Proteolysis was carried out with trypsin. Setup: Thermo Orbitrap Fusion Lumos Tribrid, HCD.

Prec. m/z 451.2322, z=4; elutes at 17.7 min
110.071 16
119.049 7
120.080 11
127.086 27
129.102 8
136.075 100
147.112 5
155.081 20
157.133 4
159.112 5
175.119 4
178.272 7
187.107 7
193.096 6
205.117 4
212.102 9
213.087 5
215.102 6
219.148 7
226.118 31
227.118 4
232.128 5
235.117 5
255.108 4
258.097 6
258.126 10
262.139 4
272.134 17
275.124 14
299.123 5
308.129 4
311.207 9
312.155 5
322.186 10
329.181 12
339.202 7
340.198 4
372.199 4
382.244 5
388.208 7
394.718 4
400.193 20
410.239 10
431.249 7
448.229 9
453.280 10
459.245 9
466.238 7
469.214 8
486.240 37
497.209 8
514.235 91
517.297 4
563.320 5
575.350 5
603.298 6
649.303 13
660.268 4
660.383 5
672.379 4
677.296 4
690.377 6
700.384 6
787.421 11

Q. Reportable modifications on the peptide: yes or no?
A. Negative.

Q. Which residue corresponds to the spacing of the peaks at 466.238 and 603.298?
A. The residue mass of histidine (H) is 137.059, which matches the gap of 137.060.

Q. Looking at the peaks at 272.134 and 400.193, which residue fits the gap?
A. It works out to 128.059, which fits glutamine (Q) (residue mass 128.059).

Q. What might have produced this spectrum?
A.
#1 RDQNYPGAIAIHHPNV (99%)

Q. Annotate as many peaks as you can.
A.
136.075  imm. Y
514.235  b4
486.240  a4
226.118  int. PGA
127.086  int. PG-CO
400.193  b3
155.081  int. PG
272.134  b2
110.071  imm. H
275.124  int. HH
649.303  a5
329.181  y3
787.421  y7
410.239  int. PGAIA
322.186  int. AIH
212.102  int. PN
448.229  y4-H2O
459.245  int. AIHH
497.209  b4-NH3
339.202  int. PGAI
466.238  y4
388.208  int. IHH
603.298  y5
215.102  y2-NH3
235.117  int. HP
232.128  y2
312.155  y3-NH3
372.199  a3
677.296  b5
255.108  b2-NH3
660.268  b5-NH3